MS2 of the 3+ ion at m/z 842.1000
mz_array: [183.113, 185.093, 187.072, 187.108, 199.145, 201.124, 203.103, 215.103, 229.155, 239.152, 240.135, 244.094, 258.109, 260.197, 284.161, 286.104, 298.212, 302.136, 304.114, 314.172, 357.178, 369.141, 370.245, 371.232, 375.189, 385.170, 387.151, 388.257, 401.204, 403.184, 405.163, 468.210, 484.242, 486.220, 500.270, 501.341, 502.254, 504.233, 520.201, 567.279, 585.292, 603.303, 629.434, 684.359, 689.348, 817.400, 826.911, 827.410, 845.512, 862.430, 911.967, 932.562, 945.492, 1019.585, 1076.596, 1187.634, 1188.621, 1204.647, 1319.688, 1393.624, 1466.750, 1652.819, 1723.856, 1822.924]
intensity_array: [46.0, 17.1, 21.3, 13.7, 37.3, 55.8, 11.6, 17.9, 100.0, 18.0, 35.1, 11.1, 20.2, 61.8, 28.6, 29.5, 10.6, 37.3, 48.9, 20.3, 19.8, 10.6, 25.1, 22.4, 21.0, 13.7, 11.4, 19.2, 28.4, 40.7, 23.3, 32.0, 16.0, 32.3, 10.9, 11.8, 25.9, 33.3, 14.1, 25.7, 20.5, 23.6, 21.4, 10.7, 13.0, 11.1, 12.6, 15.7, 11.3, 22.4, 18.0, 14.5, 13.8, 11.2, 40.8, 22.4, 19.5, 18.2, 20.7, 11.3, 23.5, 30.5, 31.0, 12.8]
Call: VTTSDVVVAGEFDQGSSSEKIQKL
Match probability: 99%
Modifications: none
Formula: C108H178N28O41
Calculated monoisotopic mass: 2523.2704 Da
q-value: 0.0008
Protein match: Chymotrypsinogen A (P00766)
Location: 60-83
Residues the ladder does not order: V1-T2, T3-D5, G10-E11, S18-E19, K23-L24
Peak labels: 260.20 is y2 +KL; 388.26 is y3 +Q; 501.34 is y4 +I; 629.43 is y5 +K; 845.51 is y7 +SE; 1019.59 is y9 +SS; 1076.60 is y10 +G; 1204.65 is y11 +Q; 1319.69 is y12 +D; 1466.75 is y13 +F; 1652.82 is y15 +GE; 826.91 is y15 2+; 1723.86 is y16 +A; 862.43 is y16 2+; 1822.92 is y17 +V; 911.97 is y17 2+; 201.12 is b2 +VT; 504.23 is b5 +TSD; 603.30 is b6 +V; 370.25 is y3-H2O; 371.23 is y3-NH3; 1187.63 is y11-NH3; 183.11 is b2-H2O; 284.16 is b3-H2O; 486.22 is b5-H2O; 585.29 is b6-H2O; 684.36 is b7-H2O; 185.09 is int. TT-H2O; 187.07 is int. GE; 187.11 is int. DV-CO; 199.15 is int. VV; 203.10 is int. TT; 215.10 is int. DV; 244.09 is int. DQ; 258.11 is int. AGE; 286.10 is int. TSD-H2O; 298.21 is int. VVV; 302.14 is int. SDV; 304.11 is int. TSD; 314.17 is int. DVV; 357.18 is int. VAGE; 401.20 is int. SDVV; 403.18 is int. TSDV; 405.16 is int. TTSD; 827.41 is y15 2+ 13C

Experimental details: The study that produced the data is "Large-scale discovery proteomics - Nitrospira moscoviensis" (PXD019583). Organism of origin: Nitrospira moscoviensis. Digested with chymotrypsin. Mass spectrometer: Q Exactive.